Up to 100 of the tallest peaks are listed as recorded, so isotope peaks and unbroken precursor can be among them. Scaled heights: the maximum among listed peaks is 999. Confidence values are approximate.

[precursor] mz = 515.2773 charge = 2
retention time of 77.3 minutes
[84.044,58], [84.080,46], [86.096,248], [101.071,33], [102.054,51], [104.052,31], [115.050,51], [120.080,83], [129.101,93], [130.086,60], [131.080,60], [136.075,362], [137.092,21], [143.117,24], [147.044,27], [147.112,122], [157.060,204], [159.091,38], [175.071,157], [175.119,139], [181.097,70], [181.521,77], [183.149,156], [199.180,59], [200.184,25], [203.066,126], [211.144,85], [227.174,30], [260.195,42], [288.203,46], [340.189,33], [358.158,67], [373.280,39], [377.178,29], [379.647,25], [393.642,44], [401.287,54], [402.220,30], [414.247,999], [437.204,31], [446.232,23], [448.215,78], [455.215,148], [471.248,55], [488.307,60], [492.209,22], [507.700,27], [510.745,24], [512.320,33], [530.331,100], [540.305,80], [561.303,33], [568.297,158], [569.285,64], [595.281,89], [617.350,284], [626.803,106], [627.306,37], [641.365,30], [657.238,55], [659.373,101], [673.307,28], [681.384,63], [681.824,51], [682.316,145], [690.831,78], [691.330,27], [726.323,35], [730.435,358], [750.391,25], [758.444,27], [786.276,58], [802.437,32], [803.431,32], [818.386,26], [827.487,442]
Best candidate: SDPLEDLIK
Reliability: near certain
PTMs: none; Chemical formula: C45H76N10O17; Precursor mass error: +1.0 ppm; Bond coverage: 7 of 8; Precursor neutral mass: 1028.540 Da; Residues whose order the peaks leave open: S1-D2
Fragment assignments:
ion	m/z
y7^2	414.247
y7	827.487
y6	730.435
y5	617.350
L/I immonium	86.096
int(PLEDL)	568.297
a2	175.071
int(PL-CO)	183.149
int(DPLE)	455.215
b2	203.066
y1	147.112
y1-H2O	129.101
int(PL)	211.144
int(LED)	358.158
int(PLEDLI)	681.384
y4	488.307
y1-NH3	130.086
int(LI-CO)	199.180
E-H2O immonium	84.044
int(LEDL)	471.248
E immonium	102.054
K-NH3 immonium	84.080
y2	260.195
y3	373.280
int(PLE)	340.189
int(LI)	227.174

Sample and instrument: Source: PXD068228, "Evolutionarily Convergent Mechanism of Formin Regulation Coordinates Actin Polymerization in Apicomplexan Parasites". This sample is of Toxoplasma gondii ME49 origin. Sample details: strain: ME49; extract: in-gel tryptic digest. Protease for the digest: trypsin. Measured on Orbitrap Eclipse.